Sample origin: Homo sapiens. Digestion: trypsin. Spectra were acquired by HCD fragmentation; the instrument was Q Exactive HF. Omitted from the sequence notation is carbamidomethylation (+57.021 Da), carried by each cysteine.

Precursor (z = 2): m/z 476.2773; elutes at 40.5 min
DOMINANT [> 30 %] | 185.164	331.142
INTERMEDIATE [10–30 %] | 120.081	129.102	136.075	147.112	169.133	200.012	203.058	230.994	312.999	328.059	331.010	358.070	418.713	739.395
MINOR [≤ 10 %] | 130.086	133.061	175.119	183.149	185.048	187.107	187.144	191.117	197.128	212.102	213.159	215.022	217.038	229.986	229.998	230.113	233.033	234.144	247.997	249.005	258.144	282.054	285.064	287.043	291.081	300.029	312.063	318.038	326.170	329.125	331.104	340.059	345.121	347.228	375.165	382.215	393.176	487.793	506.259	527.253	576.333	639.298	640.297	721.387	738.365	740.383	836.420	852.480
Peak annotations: 129.102 y1-H2O; 130.086 y1-NH3; 136.075 Imm-Y; 147.112 y1; 185.164 a2; 213.159 b2; 234.144 y2; 347.228 y3; 375.165 int YTQ-H2O; 393.176 int YTQ; 506.259 int IYTQ; 576.333 y5; 721.387 y6-H2O; 739.395 y6; 852.480 y7
Peptide: VIYTQLSK (prob. 99%)
Modifications: none
Matched intensity: 25%
Bond coverage: 6 of 7
From protein: Inhibitor of nuclear factor kappa-B kinase subunit beta (IKBKB, O14920)
Precursor neutral mass: 950.540 Da